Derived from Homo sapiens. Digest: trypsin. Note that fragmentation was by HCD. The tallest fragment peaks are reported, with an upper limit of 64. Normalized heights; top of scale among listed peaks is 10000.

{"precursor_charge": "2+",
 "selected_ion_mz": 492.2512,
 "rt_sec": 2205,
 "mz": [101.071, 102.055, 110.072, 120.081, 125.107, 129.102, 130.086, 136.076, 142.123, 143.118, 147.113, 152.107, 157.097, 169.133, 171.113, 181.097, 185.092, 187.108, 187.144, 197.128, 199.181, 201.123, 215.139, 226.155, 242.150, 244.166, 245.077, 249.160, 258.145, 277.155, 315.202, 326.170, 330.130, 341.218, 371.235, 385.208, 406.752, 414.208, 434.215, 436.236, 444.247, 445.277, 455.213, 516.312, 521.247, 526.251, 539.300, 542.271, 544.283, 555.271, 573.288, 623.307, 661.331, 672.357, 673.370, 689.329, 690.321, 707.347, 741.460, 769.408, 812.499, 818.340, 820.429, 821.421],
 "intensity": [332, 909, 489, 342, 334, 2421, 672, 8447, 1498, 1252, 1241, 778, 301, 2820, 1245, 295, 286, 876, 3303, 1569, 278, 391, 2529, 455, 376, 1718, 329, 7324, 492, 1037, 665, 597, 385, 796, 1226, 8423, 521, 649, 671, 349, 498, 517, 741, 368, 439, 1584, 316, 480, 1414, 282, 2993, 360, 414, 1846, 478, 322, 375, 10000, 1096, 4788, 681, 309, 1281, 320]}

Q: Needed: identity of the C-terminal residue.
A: Residue: alanine (A).

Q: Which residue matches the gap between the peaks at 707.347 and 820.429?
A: That is a gap of 113.082, so it matches leucine or isoleucine (L/I) (residue mass 113.084).

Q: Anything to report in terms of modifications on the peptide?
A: Modifications to report: none.

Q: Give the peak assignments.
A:
imm(Y)	136.076
y2	187.108
a2	249.160
b2	277.155
internal YNR	434.215
internal YNRS	521.247
y5	544.283
y6-NH3	690.321
y6	707.347
y7	820.429

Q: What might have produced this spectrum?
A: YIYNRSPA
Chance of being right: 95%

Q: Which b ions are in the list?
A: b2.

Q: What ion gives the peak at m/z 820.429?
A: Peak m/z 820.429 -> y7: the last 7 residues (IYNRSPA), charge 1+.

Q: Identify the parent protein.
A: Mitochondrial-processing peptidase subunit beta (PMPCB, O75439), residues 457 to 464.